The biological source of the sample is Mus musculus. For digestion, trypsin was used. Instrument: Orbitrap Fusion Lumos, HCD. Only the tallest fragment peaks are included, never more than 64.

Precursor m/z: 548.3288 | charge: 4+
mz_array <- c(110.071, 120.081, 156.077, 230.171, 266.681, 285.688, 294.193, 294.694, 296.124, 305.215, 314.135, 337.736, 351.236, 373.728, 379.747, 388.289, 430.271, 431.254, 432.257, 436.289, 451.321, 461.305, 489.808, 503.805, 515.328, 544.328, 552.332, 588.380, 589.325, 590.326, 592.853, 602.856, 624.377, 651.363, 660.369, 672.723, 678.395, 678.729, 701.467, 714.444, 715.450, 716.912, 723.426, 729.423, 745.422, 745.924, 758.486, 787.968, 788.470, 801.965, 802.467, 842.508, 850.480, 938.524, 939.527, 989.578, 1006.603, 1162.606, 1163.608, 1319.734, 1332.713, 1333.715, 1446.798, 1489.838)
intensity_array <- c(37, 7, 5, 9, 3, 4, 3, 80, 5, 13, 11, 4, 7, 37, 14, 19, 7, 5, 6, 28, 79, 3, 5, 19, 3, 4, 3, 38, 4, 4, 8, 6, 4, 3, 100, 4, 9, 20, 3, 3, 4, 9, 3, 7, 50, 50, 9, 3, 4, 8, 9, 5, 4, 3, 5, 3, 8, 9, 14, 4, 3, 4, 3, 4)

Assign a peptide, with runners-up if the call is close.
(tmtpro)-ARVDLFPTDIGLHK(tmtpro)
Posterior probability: 99%
Lower-ranked matches: n/a

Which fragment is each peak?
immonium H	110.071
immonium F	120.081
b_2^2	266.681
y_2^2	294.694
int. PTD-H2O	296.124
tag ion	305.215
int. PTD	314.135
y_3^2	351.236
b_4^2	373.728
y_4^2	379.747
b_5^2	430.271
y_5^2	436.289
y_1	451.321
b_6^2	503.805
b_2-NH3	515.328
y_7^2	544.328
b_7^2	552.332
y_2	588.380
y_8^2	592.853
b_8^2	602.856
b_9-H2O^2	651.363
b_9^2	660.369
y_3	701.467
b_10^2	716.912
b_4-NH3	729.423
b_11^2	745.422
b_11^2 isotope	745.924
y_4	758.486
b_12^2	801.965
b_12^2 isotope	802.467
b_5-NH3	842.508
b_6-NH3	989.578
b_6	1006.603
b_9	1319.734
b_11	1489.838

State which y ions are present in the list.
y1, y2, y3, y4, y5, y7 and y8.

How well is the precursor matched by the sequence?
The m/z should be 548.3277 in theory, so the error is +2.0 ppm.